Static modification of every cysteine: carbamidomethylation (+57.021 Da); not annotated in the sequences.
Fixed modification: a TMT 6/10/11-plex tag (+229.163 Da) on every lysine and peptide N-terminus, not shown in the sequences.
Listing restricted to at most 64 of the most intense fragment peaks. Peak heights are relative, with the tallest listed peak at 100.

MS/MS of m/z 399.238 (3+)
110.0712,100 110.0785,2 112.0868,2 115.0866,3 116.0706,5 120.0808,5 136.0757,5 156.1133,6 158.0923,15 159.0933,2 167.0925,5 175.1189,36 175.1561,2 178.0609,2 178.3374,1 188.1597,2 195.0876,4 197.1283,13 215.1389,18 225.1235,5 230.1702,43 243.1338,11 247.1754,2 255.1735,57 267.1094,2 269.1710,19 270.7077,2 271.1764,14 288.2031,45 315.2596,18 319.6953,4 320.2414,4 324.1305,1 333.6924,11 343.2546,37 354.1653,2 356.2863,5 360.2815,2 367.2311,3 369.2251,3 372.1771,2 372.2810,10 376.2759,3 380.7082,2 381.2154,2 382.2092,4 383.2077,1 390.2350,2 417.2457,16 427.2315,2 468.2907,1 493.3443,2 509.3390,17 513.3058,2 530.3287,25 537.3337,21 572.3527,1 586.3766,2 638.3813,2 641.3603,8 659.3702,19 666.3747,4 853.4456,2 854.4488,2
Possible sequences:
  LGHELELR - firm, 99%
Formula: C50[13C]4H91N14[15N]O15; Bond coverage: 6 of 7; Protein's organism: Homo sapiens
Fragment assignments: immonium H 110.0712, y2 288.2031, intact tag 230.1702, b1 343.2546, y1 175.1189, y4 530.3287, b3 537.3337, b3 2+ 269.1710, y5 659.3702, internal EL-CO 215.1389, a1 315.2596, a3 509.3390, y3 417.2457, y1-NH3 158.0923, y2-NH3 271.1764, b4 2+ 333.6924, internal EL 243.1338, a2 372.2810, y5-H2O 641.3603, internal EL-H2O 225.1235, internal GH-CO 167.0925, b4 666.3747, internal GH 195.0876, a4 638.3813, internal ELE-H2O 354.1653, internal ELE 372.1771, immonium R-NH3 112.0868, y7 isotope 854.4488, y4-NH3 513.3058, b5 2+ 390.2350, y7 853.4456, internal HE 267.1094, y7 2+ 427.2315, internal GHE 324.1305

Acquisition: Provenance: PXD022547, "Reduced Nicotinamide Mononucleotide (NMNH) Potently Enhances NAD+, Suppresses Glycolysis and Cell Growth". This sample is of Homo sapiens origin. Conditions of this sample: material: cultured cells. The digestion used trypsin. The spectra come from Orbitrap Fusion Lumos, and fragmentation was by HCD.